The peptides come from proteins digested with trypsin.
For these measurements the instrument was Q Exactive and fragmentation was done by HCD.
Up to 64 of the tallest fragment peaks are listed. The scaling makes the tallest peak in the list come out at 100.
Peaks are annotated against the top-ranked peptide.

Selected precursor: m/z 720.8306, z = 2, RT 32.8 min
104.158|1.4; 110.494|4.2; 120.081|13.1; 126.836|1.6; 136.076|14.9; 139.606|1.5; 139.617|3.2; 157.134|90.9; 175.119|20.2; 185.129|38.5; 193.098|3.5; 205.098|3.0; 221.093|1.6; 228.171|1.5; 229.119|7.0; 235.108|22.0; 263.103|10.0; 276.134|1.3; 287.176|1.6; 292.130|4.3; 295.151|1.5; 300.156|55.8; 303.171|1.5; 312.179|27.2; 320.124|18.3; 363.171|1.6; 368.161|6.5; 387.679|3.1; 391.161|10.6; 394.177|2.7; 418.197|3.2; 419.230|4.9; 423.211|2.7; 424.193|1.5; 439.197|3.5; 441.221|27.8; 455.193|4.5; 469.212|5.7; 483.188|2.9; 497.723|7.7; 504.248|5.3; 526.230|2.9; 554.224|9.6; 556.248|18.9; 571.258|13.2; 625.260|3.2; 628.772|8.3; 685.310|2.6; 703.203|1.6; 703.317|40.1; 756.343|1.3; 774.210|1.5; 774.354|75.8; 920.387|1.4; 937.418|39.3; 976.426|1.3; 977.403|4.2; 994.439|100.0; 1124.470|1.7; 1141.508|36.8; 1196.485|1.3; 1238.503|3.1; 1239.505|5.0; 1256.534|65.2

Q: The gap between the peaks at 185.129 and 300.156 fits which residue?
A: The separation is 115.027, consistent with aspartate (D) at residue mass 115.027.

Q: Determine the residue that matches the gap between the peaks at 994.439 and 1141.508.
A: The match is phenylalanine (F): gap 147.069, residue mass 147.068.

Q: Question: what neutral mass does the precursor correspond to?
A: The calculation (m/z − 1.00728) × 2 returns 1439.647 Da.

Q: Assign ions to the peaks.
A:
ion	m/z
y1 +R	175.119
y2 +H	312.179
y3 +E	441.221
y4 +D	556.248
y5 +F	703.317
y6 +A	774.354
y6^2	387.679
y7 +Y	937.418
y7^2	469.212
y8 +G	994.439
y8^2	497.723
y9 +F	1141.508
y9^2	571.258
y10 +D	1256.534
y10^2	628.772
y11^2 +I	685.310
b2 +AI	185.129
b3 +D	300.156
b5 +FG	504.248
y2-NH3	295.151
y3-H2O	423.211
y3-NH3	424.193
y6-H2O	756.343
y7-NH3	920.387
y8-H2O	976.426
y8-NH3	977.403
y10-NH3	1239.505
a2	157.134
GY-CO internal	193.098
FG internal	205.098
GY internal	221.093
ID internal	229.119
YA internal	235.108
DF internal	263.103
GYA internal	292.130
DFG internal	320.124
FGY internal	368.161
FGYA internal	439.197
DFGY internal	483.188
imm(F)	120.081
imm(Y)	136.076

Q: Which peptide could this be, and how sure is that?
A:
1) AIDFGYAFDEHR, 99%